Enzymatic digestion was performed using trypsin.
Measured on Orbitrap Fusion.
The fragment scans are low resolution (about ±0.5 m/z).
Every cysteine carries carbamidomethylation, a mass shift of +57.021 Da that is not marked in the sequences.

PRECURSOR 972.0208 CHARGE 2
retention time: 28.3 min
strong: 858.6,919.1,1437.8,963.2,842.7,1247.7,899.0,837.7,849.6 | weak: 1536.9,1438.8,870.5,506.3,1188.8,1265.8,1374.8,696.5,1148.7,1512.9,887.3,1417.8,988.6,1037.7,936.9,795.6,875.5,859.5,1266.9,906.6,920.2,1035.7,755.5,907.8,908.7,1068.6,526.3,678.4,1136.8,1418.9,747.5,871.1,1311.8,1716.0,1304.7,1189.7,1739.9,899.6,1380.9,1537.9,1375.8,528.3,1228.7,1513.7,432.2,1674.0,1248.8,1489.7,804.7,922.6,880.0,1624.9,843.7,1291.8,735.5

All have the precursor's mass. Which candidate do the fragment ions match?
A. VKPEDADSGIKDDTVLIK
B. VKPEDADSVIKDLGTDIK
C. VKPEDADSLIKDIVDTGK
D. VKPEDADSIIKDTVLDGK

Answer: D
Matches among the b and y ions: 11 for A, 10 for B, 16 for C and 18 for D.

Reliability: 99%
Annotation:
m/z 858.6: y16 2+
m/z 963.2: precursor-H2O 2+
m/z 842.7: b8
m/z 899.0: b17 2+
m/z 849.6: y16-H2O 2+
m/z 870.5: b16 2+
m/z 1188.8: y11
m/z 1374.8: y13
m/z 988.6: y9
m/z 875.5: y8
m/z 755.5: b7
m/z 1068.6: b10
m/z 747.5: y7
m/z 1311.8: b12
m/z 1716.0: y16
m/z 1189.7: y11 iso1
m/z 1739.9: b16
m/z 1375.8: y13 iso1
m/z 432.2: y4
m/z 1489.7: y14
m/z 922.6: y17 2+
m/z 1624.9: b15
m/z 843.7: b8 iso1